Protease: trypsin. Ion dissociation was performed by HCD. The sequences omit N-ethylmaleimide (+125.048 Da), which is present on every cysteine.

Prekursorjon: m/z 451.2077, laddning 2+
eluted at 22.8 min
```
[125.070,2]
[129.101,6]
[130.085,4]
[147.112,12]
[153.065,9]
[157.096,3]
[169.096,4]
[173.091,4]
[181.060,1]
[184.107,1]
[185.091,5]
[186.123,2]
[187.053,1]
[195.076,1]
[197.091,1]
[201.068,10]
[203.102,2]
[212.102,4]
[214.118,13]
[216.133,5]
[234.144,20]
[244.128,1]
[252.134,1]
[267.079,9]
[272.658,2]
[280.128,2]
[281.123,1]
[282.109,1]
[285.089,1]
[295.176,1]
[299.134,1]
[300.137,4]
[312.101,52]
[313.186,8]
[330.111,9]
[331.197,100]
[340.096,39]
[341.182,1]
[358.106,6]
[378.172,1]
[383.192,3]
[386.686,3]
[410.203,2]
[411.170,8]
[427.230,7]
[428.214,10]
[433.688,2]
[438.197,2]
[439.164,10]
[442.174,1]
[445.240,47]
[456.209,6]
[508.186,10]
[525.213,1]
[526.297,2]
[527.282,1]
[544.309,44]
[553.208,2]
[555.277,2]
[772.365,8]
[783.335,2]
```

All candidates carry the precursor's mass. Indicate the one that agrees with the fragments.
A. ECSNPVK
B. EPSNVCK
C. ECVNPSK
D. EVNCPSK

(C)

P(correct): 99%
Matched peaks: 331.197 = y3, 445.240 = y4, 544.309 = y5, 340.096 = b2-H2O, 234.144 = y2, 214.118 = y4-H2O^2+, 147.112 = y1, 439.164 = b3-H2O, 428.214 = y4-NH3, 330.111 = a2, 772.365 = y6, 313.186 = y3-H2O, 427.230 = y4-H2O, 358.106 = b2, 129.101 = y1-H2O, 185.091 = internal-PS, 216.133 = y2-H2O, 130.085 = y1-NH3, 212.102 = internal-NP, 386.686 = y6^2+, 157.096 = internal-PS-CO, 553.208 = b4-H2O, 272.658 = y5^2+, 526.297 = y5-H2O, 281.123 = internal-NPS-H2O, 299.134 = internal-NPS, 442.174 = internal-CVN, 527.282 = y5-NH3, 378.172 = y6-NH3^2+, 184.107 = internal-NP-CO